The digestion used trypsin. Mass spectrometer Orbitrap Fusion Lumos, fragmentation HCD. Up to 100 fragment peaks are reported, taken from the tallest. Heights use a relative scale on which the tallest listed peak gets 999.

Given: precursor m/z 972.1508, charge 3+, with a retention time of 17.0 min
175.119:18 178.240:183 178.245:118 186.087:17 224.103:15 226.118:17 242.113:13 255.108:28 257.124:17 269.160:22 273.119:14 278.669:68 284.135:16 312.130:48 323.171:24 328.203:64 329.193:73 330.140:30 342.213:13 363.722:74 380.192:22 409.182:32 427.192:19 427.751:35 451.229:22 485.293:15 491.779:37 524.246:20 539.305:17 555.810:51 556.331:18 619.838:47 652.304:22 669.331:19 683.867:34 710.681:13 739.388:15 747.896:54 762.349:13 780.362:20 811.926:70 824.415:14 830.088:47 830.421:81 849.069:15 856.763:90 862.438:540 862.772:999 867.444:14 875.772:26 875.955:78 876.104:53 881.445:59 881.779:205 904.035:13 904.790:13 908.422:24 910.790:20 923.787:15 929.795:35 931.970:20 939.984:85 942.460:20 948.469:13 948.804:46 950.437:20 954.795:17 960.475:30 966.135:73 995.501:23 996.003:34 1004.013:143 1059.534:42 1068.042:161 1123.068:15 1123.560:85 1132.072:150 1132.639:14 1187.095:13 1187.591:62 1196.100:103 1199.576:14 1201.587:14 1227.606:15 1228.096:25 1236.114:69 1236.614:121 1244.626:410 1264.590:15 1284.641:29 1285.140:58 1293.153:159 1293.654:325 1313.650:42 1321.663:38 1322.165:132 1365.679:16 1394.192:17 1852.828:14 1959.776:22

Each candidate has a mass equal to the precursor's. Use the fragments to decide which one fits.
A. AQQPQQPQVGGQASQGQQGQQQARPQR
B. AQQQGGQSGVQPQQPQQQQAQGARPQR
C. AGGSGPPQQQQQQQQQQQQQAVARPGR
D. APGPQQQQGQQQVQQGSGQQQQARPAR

C = AGGSGPPQQQQQQQQQQQQQAVARPGR. b and y ions matched to peaks: 3 for A, 4 for B, 31 for C and 4 for D.

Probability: 99%
Annotated peaks: y1 (175.119) | b3 (186.087) | SGP-18 internal (224.103) | PQ internal (226.118) | SGP internal (242.113) | b4-18 (255.108) | QQ internal (257.124) | b4 (273.119) | y5^2 (278.669) | b5-18 (312.130) | PPQ internal (323.171) | y6^2 (328.203) | y3 (329.193) | b5 (330.140) | y7^2 (363.722) | GPPQ internal (380.192) | b6-18 (409.182) | b6 (427.192) | y8^2 (427.751) | PPQQ internal (451.229) | y4 (485.293) | y9^2 (491.779) | b7 (524.246) | y5-17 (539.305) | y10^2 (555.810) | y5 (556.331) | y11^2 (619.838) | b8 (652.304) | y12^2 (683.867) | y13-17^2 (739.388) | y13^2 (747.896) | b9-18 (762.349) | b9 (780.362) | y14^2 (811.926) | y15-17^2 (867.444) | y15^2 (875.955) | b10 (908.422) | y16^2 (939.984) | y26^3 (948.469) | y17-17^2 (995.501) | y17-17^2+i (996.003) | y17^2 (1004.013) | y18-17^2 (1059.534) | y18^2 (1068.042) | y19-17^2 (1123.560) | y19^2 (1132.072) | y20-17^2 (1187.591) | y20^2 (1196.100) | y21-17^2 (1236.114) | y21-17^2+i (1236.614) | y21^2 (1244.626) | y22^2 (1293.153) | y22^2+i (1293.654) | y23^2 (1321.663)